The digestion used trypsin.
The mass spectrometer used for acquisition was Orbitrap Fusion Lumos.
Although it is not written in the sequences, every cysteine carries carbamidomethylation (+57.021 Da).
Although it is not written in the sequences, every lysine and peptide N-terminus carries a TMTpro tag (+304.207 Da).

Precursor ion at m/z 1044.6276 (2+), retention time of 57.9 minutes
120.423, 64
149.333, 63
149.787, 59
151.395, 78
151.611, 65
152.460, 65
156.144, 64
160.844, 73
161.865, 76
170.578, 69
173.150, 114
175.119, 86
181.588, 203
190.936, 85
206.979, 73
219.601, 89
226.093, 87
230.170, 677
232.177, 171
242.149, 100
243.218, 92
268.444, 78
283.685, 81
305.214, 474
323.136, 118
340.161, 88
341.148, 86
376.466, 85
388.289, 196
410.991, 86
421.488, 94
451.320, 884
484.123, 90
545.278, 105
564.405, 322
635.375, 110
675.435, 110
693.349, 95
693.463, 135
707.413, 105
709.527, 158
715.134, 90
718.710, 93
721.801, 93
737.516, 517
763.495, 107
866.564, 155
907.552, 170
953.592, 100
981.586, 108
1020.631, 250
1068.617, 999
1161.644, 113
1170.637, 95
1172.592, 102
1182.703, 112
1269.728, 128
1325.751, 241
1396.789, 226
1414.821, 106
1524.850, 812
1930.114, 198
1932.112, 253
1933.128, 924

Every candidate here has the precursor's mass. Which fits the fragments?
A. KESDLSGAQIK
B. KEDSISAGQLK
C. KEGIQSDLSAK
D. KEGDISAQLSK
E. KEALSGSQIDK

KESDLSGAQIK, choice A.

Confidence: confident, 99%
Marked peaks: 451.32 is y(1), 564.41 is y(2), 763.50 is y(4), 907.55 is y(6), 1020.63 is y(7), 737.52 is b(1), 866.56 is b(2), 953.59 is b(3), 1068.62 is b(4), 1325.75 is b(7), 1396.79 is b(8), 1524.85 is b(9), 675.44 is y(3)-17, 709.53 is a(1), 242.15 is int. QI, 305.21 is intact tag